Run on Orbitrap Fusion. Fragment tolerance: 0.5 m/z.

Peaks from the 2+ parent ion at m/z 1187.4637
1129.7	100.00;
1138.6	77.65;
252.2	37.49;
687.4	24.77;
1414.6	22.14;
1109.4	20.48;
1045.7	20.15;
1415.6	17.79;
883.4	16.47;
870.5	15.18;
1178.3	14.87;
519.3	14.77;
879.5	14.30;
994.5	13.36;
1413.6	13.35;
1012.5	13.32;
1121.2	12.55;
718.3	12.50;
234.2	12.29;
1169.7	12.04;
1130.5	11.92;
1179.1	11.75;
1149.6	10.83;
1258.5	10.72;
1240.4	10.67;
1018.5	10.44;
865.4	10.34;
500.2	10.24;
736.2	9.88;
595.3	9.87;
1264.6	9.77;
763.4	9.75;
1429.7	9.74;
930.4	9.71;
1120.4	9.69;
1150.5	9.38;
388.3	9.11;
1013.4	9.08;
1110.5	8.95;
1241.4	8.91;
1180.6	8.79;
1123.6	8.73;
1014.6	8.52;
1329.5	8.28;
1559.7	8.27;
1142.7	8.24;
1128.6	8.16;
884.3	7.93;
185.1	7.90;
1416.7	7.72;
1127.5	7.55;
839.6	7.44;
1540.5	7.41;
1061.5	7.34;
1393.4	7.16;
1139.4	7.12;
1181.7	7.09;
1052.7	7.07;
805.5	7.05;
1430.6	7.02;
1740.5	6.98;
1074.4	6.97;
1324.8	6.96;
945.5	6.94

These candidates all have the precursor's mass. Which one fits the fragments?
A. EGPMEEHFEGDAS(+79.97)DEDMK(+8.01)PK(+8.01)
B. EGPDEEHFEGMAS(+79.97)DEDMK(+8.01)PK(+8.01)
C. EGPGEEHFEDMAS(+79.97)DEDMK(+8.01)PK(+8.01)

Option C. The matched b and y ions number 11 for A, 12 for B and 15 for C.

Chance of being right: 0.99
Fragment annotation:
- parent-H3PO4 2+, 1138.6
- y2, 252.2
- b10-H2O, 1109.4
- b8, 883.4
- parent-H2O 2+, 1178.3
- y4, 519.3
- b16-H3PO4 2+ or y14-H2O 2+, 879.5
- b9-H2O, 994.5
- b9, 1012.5
- b7-H2O, 718.3
- y2-H2O, 234.2
- y10-H3PO4, 1149.6
- b11, 1258.5
- b11-H2O, 1240.4
- y9-H3PO4, 1018.5
- b8-H2O, 865.4
- b7, 736.2
- y11-H3PO4, 1264.6
- y6, 763.4
- y10-H3PO4 13C, 1150.5
- y3, 388.3
- b9 13C, 1013.4
- b10-H2O 13C, 1110.5
- b11-H2O 13C, 1241.4
- b12, 1329.5
- b8 13C, 884.3
- b10, 1127.5
- y14-H3PO4 2+, 839.6
- b19-H3PO4 2+, 1061.5
- b15, 1740.5
- y19-H3PO4 2+, 1074.4